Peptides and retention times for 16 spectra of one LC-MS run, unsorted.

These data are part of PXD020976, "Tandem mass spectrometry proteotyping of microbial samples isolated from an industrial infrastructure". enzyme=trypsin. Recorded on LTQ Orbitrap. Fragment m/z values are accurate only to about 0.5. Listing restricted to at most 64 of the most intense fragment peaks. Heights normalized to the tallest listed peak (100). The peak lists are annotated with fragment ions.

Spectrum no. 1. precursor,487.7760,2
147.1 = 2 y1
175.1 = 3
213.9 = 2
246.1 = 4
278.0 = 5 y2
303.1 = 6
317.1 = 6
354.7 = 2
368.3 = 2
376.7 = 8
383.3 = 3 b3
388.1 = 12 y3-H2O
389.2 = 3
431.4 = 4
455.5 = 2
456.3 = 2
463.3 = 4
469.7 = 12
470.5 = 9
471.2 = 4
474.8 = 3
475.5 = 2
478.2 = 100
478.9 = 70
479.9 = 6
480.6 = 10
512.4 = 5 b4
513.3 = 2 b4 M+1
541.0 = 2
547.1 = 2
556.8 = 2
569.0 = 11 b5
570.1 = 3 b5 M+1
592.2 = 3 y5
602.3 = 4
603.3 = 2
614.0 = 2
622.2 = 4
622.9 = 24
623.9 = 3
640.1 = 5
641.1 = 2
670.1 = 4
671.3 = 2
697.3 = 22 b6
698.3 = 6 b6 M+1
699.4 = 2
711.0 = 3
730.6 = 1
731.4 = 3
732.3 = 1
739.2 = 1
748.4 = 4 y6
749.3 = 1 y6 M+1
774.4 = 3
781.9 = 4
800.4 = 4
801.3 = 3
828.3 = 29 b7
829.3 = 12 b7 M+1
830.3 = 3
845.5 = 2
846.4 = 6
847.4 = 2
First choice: LLREGQMK
ID confidence: 0.99
Could also be: none close
Eluted at 7.0 min

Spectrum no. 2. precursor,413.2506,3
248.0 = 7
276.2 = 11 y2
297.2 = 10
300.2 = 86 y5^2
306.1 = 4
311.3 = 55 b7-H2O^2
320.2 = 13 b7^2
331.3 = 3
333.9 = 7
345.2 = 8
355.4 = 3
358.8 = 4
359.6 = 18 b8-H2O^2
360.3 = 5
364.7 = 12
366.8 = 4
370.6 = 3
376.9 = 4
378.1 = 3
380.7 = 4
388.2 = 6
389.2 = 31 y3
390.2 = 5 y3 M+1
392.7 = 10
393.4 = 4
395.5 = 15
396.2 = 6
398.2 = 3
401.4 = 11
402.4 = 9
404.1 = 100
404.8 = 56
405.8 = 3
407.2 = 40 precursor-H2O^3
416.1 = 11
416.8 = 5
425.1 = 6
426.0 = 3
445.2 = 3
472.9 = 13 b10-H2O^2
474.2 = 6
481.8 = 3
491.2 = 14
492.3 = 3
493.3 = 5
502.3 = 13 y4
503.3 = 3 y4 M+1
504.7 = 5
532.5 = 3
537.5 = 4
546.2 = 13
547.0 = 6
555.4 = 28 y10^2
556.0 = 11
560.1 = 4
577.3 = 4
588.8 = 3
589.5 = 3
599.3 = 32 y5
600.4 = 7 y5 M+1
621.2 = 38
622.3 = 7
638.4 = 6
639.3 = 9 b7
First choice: GATGRPVPLLTR
ID confidence: 0.99
Could also be: none close
Eluted at 12.1 min

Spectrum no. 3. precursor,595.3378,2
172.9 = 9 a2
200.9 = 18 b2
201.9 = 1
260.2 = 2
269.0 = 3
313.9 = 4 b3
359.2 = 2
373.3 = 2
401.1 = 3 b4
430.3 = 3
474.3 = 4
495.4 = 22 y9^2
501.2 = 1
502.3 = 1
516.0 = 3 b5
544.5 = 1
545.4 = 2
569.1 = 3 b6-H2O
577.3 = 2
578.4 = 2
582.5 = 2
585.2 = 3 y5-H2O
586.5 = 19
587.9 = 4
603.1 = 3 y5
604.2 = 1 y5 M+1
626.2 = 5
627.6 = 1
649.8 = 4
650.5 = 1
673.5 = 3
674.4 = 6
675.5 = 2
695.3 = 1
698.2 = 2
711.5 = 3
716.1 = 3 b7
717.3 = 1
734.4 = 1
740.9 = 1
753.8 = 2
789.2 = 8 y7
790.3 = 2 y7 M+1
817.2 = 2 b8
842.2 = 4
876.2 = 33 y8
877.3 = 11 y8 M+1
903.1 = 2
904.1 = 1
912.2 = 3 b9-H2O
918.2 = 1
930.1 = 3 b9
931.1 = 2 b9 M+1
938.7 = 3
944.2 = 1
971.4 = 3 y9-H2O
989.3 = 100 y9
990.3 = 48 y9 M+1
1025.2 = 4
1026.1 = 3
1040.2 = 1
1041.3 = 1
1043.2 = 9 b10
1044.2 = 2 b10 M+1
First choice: TVLSDAETLLK
ID confidence: 0.99
Could also be: none close
Eluted at 22.7 min

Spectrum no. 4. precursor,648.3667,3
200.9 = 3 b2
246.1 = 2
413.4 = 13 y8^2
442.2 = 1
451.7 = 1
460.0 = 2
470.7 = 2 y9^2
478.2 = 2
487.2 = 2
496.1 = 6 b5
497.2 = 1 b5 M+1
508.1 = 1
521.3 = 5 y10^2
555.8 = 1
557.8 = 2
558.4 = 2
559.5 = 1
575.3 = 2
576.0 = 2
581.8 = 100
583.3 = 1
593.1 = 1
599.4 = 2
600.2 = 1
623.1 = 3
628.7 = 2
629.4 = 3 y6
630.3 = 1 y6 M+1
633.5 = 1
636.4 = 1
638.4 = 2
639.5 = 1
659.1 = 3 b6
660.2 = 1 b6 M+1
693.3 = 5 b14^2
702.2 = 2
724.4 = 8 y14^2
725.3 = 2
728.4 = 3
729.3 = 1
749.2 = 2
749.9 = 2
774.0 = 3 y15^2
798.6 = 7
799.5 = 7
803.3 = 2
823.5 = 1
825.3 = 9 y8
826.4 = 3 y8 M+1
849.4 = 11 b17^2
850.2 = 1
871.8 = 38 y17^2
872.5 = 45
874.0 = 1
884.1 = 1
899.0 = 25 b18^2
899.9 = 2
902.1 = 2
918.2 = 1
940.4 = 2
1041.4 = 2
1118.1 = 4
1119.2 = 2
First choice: SIPVVYSGVTDPVAAQLVK
ID confidence: 0.99
Could also be: none close
Eluted at 24.0 min

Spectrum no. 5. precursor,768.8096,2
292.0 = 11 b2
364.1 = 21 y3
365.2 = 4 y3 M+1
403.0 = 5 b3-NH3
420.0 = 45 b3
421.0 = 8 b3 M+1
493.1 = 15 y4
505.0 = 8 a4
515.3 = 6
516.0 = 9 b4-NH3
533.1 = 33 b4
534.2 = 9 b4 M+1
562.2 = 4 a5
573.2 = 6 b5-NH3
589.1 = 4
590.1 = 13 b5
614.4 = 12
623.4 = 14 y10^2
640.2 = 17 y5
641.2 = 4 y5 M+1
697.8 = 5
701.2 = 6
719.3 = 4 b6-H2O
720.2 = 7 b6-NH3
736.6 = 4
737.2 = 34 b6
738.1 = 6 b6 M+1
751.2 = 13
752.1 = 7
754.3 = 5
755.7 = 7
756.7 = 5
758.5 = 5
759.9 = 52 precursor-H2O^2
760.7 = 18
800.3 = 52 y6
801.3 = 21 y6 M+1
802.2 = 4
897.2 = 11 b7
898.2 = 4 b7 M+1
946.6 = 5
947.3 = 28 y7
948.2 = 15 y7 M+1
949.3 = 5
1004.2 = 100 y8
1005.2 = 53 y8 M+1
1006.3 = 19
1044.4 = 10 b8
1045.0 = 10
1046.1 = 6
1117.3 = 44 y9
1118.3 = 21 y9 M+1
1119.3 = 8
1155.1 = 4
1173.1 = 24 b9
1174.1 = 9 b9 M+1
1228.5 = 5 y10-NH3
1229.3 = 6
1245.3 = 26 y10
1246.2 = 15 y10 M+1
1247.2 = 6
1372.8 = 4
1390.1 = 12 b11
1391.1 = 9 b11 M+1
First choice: C[Carbamidomethyl]MQLGFC[Carbamidomethyl]FEGC[Carbamidomethyl]K
ID confidence: 0.99
Could also be: none close
Eluted at 21.3 min

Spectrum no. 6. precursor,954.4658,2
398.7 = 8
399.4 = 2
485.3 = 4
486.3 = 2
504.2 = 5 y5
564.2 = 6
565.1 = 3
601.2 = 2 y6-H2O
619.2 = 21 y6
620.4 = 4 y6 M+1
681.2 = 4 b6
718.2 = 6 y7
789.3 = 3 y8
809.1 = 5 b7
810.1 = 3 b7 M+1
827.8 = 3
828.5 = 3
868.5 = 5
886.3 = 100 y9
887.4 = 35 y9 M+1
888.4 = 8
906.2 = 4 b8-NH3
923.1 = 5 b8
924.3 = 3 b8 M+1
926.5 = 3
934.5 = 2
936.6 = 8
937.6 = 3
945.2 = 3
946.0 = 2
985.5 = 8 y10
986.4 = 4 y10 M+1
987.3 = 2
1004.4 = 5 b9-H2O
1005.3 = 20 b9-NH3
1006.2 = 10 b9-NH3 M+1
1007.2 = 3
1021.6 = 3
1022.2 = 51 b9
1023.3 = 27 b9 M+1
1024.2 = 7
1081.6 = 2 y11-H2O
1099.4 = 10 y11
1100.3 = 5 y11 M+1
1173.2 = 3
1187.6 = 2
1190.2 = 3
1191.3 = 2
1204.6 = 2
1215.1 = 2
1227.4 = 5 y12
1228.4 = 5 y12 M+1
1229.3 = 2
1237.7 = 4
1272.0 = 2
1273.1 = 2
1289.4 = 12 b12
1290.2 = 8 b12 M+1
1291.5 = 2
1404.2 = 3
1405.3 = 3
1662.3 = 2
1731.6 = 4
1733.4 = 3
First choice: AYFDALQNVPAVDGSNAR
ID confidence: 0.99
Could also be: none close
Eluted at 21.8 min

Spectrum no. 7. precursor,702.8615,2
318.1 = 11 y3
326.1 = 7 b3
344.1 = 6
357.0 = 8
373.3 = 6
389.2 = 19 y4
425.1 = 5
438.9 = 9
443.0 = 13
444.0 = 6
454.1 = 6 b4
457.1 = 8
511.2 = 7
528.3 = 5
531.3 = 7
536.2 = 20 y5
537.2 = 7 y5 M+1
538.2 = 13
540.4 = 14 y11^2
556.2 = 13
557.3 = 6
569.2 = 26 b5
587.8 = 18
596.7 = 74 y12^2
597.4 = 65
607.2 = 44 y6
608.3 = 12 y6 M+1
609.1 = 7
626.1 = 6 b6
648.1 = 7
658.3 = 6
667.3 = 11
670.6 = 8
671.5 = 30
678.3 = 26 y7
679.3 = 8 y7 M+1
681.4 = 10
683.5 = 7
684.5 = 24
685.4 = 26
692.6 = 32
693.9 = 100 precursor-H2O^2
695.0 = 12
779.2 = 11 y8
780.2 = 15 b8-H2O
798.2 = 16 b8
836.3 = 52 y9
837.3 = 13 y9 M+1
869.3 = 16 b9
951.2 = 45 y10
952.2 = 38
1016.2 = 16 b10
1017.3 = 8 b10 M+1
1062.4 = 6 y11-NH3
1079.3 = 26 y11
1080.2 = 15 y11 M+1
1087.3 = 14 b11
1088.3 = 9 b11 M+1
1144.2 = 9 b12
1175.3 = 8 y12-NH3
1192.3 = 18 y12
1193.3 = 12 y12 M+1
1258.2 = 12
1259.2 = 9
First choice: IVLQDGTAAM[Oxidation]AGNK
ID confidence: 0.99
Could also be: none close
Eluted at 11.1 min

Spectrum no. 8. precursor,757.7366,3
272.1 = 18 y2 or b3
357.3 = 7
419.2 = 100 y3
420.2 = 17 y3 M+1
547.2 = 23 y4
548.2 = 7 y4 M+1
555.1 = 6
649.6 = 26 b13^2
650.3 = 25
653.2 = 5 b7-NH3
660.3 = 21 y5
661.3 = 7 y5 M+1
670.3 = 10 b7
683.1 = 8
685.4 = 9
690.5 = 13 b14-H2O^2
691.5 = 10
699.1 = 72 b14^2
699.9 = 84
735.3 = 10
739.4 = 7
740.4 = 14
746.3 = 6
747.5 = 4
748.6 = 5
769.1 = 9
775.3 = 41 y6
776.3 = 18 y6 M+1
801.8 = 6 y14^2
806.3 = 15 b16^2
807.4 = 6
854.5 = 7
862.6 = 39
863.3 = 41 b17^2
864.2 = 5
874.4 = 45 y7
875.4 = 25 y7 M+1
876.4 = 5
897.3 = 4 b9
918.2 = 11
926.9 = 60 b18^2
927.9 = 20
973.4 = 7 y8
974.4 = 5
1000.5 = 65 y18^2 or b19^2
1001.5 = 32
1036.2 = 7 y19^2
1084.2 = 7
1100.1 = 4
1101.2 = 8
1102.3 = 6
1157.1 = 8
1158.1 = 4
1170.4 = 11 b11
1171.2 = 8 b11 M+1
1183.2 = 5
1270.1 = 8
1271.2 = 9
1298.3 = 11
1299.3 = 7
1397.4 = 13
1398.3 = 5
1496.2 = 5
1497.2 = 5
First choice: SIANGNIVQC[Carbamidomethyl]IGAVVDIQFPR
ID confidence: 0.99
Could also be: none close
Eluted at 30.2 min

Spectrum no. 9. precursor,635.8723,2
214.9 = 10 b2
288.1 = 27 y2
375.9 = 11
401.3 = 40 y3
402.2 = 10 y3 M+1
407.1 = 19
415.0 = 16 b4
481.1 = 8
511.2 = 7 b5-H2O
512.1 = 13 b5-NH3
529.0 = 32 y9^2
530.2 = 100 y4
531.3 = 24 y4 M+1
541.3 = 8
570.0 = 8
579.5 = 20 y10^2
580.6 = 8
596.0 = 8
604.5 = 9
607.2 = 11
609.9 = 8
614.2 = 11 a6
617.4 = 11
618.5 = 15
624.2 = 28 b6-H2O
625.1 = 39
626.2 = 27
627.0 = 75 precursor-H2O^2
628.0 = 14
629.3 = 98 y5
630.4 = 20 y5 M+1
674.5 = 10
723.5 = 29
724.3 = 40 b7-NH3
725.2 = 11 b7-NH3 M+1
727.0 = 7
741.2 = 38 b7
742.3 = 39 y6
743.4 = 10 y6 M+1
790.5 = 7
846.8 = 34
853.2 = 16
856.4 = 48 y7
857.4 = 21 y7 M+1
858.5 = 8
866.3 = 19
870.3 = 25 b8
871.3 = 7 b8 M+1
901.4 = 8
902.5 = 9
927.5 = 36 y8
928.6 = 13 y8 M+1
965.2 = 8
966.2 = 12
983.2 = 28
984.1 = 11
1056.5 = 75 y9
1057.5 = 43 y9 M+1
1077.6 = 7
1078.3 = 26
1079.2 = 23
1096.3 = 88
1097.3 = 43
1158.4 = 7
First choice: ITEANLVELIR
ID confidence: 0.99
Could also be: none close
Eluted at 23.6 min

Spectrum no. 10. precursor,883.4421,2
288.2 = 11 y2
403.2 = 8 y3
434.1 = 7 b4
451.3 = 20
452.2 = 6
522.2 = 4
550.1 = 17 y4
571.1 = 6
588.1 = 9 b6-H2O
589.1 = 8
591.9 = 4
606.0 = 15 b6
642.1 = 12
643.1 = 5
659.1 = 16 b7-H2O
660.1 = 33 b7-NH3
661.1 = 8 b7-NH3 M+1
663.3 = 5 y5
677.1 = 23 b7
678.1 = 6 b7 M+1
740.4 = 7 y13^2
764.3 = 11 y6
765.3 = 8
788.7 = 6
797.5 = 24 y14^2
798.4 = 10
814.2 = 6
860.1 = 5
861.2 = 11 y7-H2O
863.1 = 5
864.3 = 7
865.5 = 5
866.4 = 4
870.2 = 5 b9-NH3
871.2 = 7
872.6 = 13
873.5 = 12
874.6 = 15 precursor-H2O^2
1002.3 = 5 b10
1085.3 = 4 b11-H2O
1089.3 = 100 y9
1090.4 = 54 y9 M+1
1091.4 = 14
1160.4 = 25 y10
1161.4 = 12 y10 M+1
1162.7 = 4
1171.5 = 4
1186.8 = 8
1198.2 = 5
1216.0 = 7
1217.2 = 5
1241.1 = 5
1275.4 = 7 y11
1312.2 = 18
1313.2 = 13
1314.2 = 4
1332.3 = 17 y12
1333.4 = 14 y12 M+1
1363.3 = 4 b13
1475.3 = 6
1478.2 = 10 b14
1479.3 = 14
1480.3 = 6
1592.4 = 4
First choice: TANFGDAPIDTIFDLR
ID confidence: 0.99
Could also be: none close
Eluted at 29.0 min

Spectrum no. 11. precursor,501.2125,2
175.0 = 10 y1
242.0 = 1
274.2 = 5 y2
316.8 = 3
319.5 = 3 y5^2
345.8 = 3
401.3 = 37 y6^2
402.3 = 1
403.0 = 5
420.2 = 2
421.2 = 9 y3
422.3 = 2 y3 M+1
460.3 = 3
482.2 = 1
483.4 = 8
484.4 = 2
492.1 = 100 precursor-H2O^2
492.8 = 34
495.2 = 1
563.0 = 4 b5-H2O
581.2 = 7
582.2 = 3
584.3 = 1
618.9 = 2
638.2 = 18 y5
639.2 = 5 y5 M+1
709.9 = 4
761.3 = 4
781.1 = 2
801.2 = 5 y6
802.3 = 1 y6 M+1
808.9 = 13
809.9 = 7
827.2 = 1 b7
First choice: EAYGC[Carbamidomethyl]M[Oxidation]VR
ID confidence: 0.99
Could also be: none close
Eluted at 7.7 min

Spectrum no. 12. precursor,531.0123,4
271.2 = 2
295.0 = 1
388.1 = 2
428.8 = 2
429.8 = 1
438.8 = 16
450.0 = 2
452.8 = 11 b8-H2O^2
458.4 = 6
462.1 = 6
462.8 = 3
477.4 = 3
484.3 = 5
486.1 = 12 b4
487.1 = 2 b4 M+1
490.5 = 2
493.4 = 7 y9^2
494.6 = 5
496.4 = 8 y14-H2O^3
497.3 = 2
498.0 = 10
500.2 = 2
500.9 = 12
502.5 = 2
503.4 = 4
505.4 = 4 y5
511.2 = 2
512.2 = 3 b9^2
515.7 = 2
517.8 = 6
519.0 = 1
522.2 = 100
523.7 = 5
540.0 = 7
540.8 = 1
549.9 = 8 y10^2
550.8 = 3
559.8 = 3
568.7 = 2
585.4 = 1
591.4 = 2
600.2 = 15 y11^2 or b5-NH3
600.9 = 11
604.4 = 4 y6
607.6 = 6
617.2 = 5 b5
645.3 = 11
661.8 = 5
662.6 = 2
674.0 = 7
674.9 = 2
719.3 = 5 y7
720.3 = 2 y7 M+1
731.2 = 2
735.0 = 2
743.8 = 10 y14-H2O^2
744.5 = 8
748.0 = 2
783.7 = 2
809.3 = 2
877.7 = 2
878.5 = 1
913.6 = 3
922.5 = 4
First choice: DRVDMGTFTLEHDVSSALK
ID confidence: 0.99
Could also be: none close
Eluted at 20.5 min

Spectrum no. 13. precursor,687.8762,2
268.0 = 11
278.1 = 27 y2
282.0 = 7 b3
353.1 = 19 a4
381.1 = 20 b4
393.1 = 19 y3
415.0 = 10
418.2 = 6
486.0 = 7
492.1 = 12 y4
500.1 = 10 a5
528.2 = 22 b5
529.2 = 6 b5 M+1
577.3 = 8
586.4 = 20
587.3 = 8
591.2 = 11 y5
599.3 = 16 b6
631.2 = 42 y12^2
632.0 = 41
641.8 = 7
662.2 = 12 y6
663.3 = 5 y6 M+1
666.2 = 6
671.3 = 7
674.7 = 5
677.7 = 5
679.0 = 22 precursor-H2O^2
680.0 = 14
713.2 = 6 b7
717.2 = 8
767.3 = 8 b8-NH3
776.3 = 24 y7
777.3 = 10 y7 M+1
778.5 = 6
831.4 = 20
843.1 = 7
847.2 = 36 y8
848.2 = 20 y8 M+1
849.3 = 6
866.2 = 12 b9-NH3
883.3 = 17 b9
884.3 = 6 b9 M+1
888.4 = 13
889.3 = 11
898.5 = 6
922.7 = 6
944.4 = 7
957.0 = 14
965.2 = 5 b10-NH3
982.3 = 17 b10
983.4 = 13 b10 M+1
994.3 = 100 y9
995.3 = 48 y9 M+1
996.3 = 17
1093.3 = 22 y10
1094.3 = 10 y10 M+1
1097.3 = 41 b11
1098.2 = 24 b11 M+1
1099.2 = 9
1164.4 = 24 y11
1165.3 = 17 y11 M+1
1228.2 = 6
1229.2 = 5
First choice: LPAVFANAVVDMK
ID confidence: 0.99
Could also be: none close
Eluted at 23.5 min

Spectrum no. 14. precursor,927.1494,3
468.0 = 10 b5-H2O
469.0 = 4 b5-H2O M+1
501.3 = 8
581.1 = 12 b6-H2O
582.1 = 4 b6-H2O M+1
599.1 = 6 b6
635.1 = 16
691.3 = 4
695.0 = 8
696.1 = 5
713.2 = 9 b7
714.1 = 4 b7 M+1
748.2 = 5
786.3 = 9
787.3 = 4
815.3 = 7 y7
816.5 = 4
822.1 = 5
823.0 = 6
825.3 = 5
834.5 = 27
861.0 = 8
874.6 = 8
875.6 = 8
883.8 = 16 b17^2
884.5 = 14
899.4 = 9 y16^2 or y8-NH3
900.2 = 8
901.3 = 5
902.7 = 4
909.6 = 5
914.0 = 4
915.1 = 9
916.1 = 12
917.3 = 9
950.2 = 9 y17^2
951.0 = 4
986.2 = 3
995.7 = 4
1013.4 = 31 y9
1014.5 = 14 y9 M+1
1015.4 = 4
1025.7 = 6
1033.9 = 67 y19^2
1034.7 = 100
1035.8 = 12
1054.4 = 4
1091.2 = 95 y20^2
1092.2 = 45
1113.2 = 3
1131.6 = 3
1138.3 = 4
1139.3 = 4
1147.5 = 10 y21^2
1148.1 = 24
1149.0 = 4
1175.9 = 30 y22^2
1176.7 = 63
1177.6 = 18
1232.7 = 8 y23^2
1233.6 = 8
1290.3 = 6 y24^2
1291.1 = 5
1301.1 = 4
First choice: EADLGLNPATMGDIIRVPTPALTEER
ID confidence: 0.99
Could also be: none close
Eluted at 26.5 min

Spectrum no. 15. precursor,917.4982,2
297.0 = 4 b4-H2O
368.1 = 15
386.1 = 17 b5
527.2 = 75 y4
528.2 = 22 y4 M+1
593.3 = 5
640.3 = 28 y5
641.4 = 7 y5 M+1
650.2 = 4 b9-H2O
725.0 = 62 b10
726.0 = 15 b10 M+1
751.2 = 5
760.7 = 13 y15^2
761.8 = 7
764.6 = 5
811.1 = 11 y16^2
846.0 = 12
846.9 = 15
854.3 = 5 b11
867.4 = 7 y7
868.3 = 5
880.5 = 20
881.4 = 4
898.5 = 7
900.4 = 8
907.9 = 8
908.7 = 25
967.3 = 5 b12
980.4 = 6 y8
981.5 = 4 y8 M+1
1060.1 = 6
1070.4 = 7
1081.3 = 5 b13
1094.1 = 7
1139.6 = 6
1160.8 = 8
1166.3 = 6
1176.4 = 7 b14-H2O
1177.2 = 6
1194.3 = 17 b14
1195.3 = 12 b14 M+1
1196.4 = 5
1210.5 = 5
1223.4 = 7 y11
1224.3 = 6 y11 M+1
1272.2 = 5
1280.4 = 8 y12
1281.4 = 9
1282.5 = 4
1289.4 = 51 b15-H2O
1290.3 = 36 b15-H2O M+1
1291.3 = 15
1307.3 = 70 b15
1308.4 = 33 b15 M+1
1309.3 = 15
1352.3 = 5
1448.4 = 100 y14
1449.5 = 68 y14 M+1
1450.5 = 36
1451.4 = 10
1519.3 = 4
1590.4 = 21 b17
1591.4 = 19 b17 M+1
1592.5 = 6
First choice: AAATAPAGGGELNLLPWPK
ID confidence: 0.99
Could also be: none close
Eluted at 25.1 min

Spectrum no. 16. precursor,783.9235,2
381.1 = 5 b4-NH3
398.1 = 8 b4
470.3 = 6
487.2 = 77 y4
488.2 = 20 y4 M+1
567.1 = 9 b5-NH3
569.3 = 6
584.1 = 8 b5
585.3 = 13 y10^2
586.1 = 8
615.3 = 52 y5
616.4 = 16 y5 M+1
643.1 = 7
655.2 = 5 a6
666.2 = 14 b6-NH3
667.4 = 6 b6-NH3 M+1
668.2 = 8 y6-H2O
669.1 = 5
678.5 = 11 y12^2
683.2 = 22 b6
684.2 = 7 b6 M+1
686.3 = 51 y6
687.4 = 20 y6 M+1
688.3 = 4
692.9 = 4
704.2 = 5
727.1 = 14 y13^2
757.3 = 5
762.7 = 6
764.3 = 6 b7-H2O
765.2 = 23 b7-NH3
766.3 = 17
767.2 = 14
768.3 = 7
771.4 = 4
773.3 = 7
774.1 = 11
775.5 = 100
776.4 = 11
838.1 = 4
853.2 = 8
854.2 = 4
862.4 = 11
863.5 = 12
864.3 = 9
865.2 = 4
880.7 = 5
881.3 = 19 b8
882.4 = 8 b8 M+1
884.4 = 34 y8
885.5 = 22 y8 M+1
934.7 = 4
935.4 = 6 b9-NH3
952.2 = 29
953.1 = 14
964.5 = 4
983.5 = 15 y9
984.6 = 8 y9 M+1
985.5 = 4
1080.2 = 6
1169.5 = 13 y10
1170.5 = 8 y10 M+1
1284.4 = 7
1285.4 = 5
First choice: NPADWVVVAKPQSR
ID confidence: 0.99
Could also be: none close
Eluted at 15.7 min